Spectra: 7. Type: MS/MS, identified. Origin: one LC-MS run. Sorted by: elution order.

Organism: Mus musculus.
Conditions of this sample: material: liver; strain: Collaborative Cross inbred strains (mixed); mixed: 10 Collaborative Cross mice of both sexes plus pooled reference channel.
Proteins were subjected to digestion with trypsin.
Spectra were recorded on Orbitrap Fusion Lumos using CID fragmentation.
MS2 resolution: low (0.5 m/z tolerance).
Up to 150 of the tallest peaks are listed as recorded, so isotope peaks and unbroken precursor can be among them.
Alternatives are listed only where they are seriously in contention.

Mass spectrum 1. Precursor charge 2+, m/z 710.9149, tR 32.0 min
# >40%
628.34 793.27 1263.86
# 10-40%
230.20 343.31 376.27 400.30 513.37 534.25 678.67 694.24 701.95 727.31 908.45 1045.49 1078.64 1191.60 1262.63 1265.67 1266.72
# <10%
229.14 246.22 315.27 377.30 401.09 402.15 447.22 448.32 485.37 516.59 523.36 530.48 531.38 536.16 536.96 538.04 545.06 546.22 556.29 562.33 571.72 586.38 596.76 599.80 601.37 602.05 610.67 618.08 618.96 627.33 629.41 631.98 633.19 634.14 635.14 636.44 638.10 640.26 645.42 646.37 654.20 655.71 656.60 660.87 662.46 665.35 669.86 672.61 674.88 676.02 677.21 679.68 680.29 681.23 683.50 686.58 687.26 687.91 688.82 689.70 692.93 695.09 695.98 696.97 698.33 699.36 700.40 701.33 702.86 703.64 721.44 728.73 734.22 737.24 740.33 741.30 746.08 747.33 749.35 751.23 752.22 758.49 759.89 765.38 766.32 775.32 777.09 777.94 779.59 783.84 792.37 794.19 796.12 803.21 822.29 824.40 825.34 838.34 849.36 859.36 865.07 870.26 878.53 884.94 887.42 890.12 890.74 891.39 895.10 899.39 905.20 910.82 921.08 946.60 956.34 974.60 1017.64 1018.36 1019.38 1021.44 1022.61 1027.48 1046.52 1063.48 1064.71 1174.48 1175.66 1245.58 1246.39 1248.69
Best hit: (tmt)-LGLDVC(cam)SAK(tmt) (confidence 99%)
Calculated mass: 1419.8161 Da; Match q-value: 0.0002; From protein: Trans-L-3-hydroxyproline dehydratase (L3hypdh, Q9CXA2); Precursor neutral mass: 1419.815 Da
Assignments: 315.27 a(1), 343.31 b(1), 376.27 y(1), 377.30 y(1) isotope, 400.30 b(2), 447.22 y(2), 448.32 y(2) isotope, 485.37 a(3), 513.37 b(3), 534.25 y(3), 628.34 b(4), 629.41 b(4) isotope, 694.24 y(4), 695.09 y(4) isotope, 699.36 a(5), 701.95 precursor-H2O^2, 727.31 b(5), 793.27 y(5), 794.19 y(5) isotope, 887.42 b(6), 908.45 y(6), 974.60 b(7), 1021.44 y(7), 1022.61 y(7) isotope, 1027.48 b(8)-H2O, 1045.49 b(8), 1046.52 b(8) isotope, 1078.64 y(8)

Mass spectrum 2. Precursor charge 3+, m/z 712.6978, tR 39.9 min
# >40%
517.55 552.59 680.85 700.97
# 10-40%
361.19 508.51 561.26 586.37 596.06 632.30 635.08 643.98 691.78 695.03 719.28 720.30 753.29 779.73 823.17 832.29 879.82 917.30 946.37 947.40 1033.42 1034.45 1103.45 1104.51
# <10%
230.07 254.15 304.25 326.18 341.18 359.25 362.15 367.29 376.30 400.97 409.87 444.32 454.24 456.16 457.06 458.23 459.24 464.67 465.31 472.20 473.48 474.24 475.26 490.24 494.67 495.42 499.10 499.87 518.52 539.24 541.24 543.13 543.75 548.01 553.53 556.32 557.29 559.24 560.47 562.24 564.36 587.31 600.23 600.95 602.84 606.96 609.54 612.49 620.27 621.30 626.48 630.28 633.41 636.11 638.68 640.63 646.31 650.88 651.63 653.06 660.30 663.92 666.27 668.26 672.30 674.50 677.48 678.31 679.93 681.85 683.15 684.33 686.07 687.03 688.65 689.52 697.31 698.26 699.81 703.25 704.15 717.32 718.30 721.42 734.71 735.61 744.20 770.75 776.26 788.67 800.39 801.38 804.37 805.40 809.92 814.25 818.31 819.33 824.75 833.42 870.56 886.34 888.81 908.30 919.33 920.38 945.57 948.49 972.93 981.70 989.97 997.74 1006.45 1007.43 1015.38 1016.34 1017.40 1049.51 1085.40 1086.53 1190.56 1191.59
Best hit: (tmt)-DIQMTQSPSSLSASLGER (confidence 99%)
Calculated mass: 2135.0731 Da; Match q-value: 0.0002; Precursor neutral mass: 2135.072 Da
Assignments: 361.19 y(3), 362.15 y(3) isotope, 458.23 b(2), 474.24 y(4), 475.26 y(4) isotope, 552.59 y(11)^2, 561.26 y(5), 562.24 y(5) isotope, 586.37 b(3), 596.06 y(12)^2, 632.30 y(6), 633.41 y(6) isotope, 643.98 b(10)-H2O^2, 717.32 b(4), 718.30 b(4) isotope, 719.28 y(7), 753.29 b(12)^2, 818.31 b(5), 819.33 b(5) isotope, 832.29 y(8), 833.42 y(8) isotope, 917.30 b(16)^2, 919.33 y(9), 920.38 y(9) isotope, 946.37 b(6), 947.40 b(6) isotope, 981.70 b(17)^2, 1006.45 y(10), 1033.42 b(7), 1034.45 b(7) isotope, 1103.45 y(11), 1190.56 y(12)

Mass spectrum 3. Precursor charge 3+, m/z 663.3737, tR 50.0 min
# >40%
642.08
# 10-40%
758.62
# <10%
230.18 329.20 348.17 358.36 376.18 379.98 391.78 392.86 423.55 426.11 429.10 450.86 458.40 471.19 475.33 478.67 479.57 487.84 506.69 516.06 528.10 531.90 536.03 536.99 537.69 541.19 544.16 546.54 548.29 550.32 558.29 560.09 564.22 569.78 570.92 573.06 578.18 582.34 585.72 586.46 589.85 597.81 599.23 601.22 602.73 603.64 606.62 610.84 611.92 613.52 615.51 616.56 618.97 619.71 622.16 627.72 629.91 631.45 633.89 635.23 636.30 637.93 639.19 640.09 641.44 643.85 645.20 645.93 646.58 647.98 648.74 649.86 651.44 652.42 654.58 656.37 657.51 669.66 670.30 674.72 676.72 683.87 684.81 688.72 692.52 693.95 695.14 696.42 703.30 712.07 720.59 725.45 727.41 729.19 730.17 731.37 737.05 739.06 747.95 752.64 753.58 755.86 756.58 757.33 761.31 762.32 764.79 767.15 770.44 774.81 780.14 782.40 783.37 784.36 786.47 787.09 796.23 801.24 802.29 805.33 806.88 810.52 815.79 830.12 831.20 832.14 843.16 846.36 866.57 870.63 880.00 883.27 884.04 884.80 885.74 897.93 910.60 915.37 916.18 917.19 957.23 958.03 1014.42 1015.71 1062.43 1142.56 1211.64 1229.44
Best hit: (tmt)-QLLAEMVQSHM(ox)VK(tmt) (confidence 99%)
Calculated mass: 1987.1000 Da; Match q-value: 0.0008; From protein: von Willebrand factor A domain-containing protein 8 (Vwa8, Q8CC88); Precursor neutral mass: 1987.099 Da
Assignments: 376.18 y(1), 475.33 y(2), 602.73 y(8)^2, 622.16 y(3), 674.72 b(10)-H2O^2, 683.87 b(10)^2, 757.33 b(11)^2, 784.36 b(5), 815.79 y(12)^2, 846.36 y(5), 915.37 b(6), 916.18 b(6) isotope, 1014.42 b(7), 1142.56 b(8)

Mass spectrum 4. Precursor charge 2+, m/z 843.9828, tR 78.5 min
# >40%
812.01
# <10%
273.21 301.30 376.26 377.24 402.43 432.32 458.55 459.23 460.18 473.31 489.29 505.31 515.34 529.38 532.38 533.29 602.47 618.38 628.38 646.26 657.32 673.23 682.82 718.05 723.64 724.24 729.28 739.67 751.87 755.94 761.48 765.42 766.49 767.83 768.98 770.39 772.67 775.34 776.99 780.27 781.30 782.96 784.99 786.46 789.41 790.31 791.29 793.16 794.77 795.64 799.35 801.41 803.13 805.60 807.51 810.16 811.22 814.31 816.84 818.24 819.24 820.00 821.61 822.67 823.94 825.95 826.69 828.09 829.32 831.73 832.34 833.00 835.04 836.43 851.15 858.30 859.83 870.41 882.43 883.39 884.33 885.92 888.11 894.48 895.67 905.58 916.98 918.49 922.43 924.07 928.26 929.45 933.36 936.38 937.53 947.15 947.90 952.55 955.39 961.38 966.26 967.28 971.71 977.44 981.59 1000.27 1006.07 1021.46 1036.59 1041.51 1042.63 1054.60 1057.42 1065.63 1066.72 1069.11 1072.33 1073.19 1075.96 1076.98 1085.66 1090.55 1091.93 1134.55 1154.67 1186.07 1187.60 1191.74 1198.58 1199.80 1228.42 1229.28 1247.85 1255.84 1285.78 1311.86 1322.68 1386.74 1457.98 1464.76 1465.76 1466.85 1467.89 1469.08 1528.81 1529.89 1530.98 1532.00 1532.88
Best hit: (tmt)-AMTLM(ox)EYLIK(tmt) (confidence 90%)
Calculated mass: 1685.9502 Da; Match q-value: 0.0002; From protein: Epsin-1 (Epn1, Q80VP1); Precursor neutral mass: 1685.951 Da
Assignments: 376.26 y(1), 377.24 y(1) isotope, 489.29 y(2), 835.04 precursor-H2O^2, 1311.86 b(9)

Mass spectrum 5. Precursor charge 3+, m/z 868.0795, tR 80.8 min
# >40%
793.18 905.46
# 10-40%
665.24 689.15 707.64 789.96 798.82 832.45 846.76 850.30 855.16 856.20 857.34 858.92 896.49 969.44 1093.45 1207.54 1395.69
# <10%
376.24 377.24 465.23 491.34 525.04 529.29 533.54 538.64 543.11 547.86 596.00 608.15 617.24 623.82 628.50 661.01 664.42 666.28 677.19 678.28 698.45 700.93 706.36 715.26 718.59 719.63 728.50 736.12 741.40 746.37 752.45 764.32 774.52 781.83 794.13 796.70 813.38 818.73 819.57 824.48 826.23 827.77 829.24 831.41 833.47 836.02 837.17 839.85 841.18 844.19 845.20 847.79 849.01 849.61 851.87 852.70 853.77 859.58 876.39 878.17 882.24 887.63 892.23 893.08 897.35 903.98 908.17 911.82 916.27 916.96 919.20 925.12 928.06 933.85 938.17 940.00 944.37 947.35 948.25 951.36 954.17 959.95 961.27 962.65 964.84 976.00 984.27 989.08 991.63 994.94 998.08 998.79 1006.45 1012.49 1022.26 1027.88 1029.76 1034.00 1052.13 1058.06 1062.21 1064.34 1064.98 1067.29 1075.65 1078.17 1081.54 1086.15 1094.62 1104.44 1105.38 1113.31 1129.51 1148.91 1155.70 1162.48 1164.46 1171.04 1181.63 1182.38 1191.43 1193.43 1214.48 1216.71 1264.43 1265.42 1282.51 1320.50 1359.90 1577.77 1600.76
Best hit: (tmt)-LWSSEDFSTINSNVGAGC(cam)WSR (confidence 99%)
Calculated mass: 2601.2121 Da; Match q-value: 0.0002; From protein: Galactocerebrosidase (Galc, P54818); Precursor neutral mass: 2601.217 Da
Assignments: 529.29 b(2), 608.15 y(4), 665.24 y(5), 666.28 y(5) isotope, 698.45 b(10)^2, 789.96 b(12)-H2O^2, 793.18 y(7), 794.13 y(7) isotope, 798.82 b(12)^2, 832.45 b(5), 833.47 b(5) isotope, 856.20 b(13)^2, 896.49 b(14)-H2O^2, 905.46 b(14)^2, 947.35 b(6), 948.25 b(6) isotope, 969.44 b(16)^2, 989.08 b(17)-H2O^2, 1006.45 y(9), 1093.45 y(10), 1181.63 b(8), 1207.54 y(11), 1282.51 b(9), 1320.50 y(12), 1395.69 b(10)

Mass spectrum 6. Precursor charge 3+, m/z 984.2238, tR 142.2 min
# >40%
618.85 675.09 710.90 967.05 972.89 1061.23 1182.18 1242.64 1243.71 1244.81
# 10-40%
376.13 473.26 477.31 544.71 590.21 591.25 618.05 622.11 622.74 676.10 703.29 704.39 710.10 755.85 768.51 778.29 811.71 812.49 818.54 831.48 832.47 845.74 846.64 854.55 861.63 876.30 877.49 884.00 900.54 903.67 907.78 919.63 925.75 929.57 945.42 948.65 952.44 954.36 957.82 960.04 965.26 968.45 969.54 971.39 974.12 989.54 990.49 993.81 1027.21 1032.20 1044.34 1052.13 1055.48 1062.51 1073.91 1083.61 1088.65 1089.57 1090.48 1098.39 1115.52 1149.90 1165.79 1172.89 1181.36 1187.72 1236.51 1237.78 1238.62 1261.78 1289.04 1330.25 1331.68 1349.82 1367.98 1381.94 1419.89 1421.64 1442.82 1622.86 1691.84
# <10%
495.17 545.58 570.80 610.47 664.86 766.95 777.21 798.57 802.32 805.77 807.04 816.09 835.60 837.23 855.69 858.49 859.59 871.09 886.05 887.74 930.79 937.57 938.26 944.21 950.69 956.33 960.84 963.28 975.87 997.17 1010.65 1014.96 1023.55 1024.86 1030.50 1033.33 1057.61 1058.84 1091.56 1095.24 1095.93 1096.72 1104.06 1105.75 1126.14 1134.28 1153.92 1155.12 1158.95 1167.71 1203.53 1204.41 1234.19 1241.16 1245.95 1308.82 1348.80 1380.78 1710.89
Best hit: (tmt)-LAAYEVLVM(ox)LADSSPSNLQIITK(tmt) (confidence 99%)
Calculated mass: 2949.6502 Da; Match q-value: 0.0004; From protein: Ubiquitin carboxyl-terminal hydrolase 24 (Usp24, B1AY13); Precursor neutral mass: 2949.650 Da
Assignments: 376.13 y(1), 477.31 y(2), 590.21 y(3), 675.09 b(10)^2, 703.29 y(4), 710.90 b(11)^2, 811.71 b(13)^2, 831.48 y(5), 876.30 b(6), 903.67 b(15)^2, 989.54 b(7), 1088.65 b(8), 1089.57 b(8) isotope, 1181.36 b(20)^2, 1237.78 b(21)^2, 1242.64 y(9), 1348.80 b(10), 1419.89 b(11)

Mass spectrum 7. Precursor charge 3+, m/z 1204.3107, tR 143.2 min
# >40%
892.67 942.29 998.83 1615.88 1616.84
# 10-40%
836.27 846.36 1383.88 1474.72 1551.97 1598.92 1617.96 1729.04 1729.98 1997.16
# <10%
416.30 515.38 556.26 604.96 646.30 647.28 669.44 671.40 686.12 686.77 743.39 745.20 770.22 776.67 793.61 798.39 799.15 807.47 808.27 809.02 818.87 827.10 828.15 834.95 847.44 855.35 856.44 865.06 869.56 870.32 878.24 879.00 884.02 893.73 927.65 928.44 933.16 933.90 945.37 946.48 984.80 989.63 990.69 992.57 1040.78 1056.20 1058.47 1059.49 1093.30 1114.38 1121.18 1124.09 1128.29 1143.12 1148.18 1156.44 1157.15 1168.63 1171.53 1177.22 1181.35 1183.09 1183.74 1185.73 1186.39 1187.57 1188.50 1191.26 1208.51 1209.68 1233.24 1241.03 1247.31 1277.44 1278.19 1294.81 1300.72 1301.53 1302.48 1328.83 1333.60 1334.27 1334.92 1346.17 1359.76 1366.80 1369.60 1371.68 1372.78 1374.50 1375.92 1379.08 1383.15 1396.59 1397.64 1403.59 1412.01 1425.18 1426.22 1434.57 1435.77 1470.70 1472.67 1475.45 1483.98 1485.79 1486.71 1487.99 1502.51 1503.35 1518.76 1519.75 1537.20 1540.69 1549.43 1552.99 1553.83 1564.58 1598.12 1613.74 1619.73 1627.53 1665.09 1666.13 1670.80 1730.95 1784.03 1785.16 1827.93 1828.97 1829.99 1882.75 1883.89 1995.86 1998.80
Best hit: (tmt)-VNLIGEHTDYNQGLVLPM(ox)ALELVTVMVGSPR (confidence 99%)
Calculated mass: 3609.9102 Da; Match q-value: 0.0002; From protein: Galactokinase (Galk1, Q9R0N0); Precursor neutral mass: 3609.910 Da
Assignments: 416.30 y(4), 646.30 y(6), 647.28 y(6) isotope, 669.44 b(4), 807.47 b(12)^2, 808.27 y(15)^2, 836.27 b(13)^2, 846.36 y(8), 847.44 y(8) isotope, 892.67 b(14)^2, 942.29 b(15)^2, 945.37 y(9), 946.48 y(9) isotope, 992.57 b(7), 998.83 b(16)^2, 1058.47 y(10), 1059.49 y(10) isotope, 1187.57 y(11), 1208.51 b(9), 1300.72 y(12), 1301.53 y(12) isotope, 1474.72 b(25)-H2O^2 or b(25)-NH3^2, 1485.79 b(11), 1486.71 b(11) isotope, 1615.88 y(15), 1616.84 y(15) isotope, 1670.80 b(13), 1729.04 y(16), 1827.93 y(17), 1828.97 y(17) isotope